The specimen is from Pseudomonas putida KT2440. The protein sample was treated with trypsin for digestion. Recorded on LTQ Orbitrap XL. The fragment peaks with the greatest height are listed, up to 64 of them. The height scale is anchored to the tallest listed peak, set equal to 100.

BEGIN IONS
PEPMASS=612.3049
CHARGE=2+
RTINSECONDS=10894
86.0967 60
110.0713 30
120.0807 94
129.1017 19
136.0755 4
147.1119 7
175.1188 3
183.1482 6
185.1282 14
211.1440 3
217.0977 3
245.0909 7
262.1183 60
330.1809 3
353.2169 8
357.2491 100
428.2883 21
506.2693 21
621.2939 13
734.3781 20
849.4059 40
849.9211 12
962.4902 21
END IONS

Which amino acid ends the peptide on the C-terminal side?
R, arginine.

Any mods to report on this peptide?
No modification to report.

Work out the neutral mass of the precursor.
1222.595 Da, where the mass equals 2 times (m/z − 1.00728).

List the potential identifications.
FNIDLDSFPR
Posterior probability: 0.99

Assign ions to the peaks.
86.0967	imm(L/I)
120.0807	imm(F)
175.1188	y1
245.0909	b2-NH3
262.1183	b2
506.2693	y4
621.2939	y5
734.3781	y6
849.4059	y7
962.4902	y8